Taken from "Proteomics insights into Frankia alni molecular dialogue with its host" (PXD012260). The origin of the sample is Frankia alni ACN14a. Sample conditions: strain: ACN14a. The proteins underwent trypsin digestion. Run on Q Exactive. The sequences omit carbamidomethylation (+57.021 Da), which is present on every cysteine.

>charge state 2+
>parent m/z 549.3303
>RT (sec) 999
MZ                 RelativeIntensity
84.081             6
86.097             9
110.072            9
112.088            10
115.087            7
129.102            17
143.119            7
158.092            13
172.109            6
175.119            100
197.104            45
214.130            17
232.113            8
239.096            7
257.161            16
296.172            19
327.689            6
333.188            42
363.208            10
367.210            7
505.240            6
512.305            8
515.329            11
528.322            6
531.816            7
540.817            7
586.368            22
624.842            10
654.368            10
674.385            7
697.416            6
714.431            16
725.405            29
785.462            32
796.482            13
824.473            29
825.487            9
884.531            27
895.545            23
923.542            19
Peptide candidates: {"GRVAQAAAVVR": "firm"}
Mods: none
Calculated mass: 1096.6465 Da
Error: -0.4 ppm
Intensity explained: 74%
Bonds covered: 9 of 10
Organism: Frankia alni
Precursor neutral mass: 1096.646 Da
Fragment assignments: immonium R-NH3 at 112.088 | y1-NH3 at 158.092 | y1 at 175.119 | b2-NH3 at 197.104 | b2 at 214.130 | y2-NH3 at 257.161 | b3-NH3 at 296.172 | b7(2+) at 327.689 | b8(2+) at 363.208 | b4-NH3 at 367.210 | y10-NH3(2+) at 512.305 | y5 at 515.329 | precursor-NH3(2+) at 540.817 | y6 at 586.368 | b7 at 654.368 | y7 at 714.431 | b8 at 725.405 | y8 at 785.462 | a9 at 796.482 | b9 at 824.473 | y9 at 884.531 | a10 at 895.545 | b10 at 923.542